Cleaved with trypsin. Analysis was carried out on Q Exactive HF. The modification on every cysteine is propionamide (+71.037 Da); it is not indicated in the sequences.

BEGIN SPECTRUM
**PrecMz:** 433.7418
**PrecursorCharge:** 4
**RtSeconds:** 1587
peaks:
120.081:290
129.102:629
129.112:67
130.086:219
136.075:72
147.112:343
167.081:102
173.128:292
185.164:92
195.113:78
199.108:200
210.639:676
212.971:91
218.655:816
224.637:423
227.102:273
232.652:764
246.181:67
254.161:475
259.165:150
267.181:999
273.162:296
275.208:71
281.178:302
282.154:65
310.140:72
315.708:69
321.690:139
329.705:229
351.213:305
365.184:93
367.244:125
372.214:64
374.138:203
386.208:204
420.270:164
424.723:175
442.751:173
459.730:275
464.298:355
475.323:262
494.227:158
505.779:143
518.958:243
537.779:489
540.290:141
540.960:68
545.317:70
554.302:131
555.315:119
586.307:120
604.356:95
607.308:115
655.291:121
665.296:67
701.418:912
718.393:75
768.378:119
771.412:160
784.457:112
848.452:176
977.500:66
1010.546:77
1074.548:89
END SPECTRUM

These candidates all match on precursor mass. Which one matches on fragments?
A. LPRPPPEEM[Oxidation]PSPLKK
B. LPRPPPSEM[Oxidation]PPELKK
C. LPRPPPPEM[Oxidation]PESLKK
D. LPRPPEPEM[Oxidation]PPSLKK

C, LPRPPPPEM[Oxidation]PESLKK. Matched b and y ion counts: 11 for A, 11 for B, 17 for C and 9 for D.

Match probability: 0.99
Peaks accounted for:
y1	147.112
y2	275.208
y4	475.323
y6	701.418
y6++	351.213
y7	848.452
y8	977.500
y9	1074.548
y9++	537.779
y10++	586.307
y14+++	540.290
b3	367.244
b4	464.298
b4++	232.652
b5++	281.178
b6++	329.705
b8++	442.751
y1-H2O	129.102
y1-NH3	130.086
y7-CH4SO	784.457
y9-CH4SO	1010.546
y9-CH4SO++	505.779
y10-CH4SO++	554.302
PEM[Oxidation] internal	374.138
PRPPP internal	545.317
PESLK internal	555.315
PPPPEM[Oxidation] internal	665.296
imm R	129.112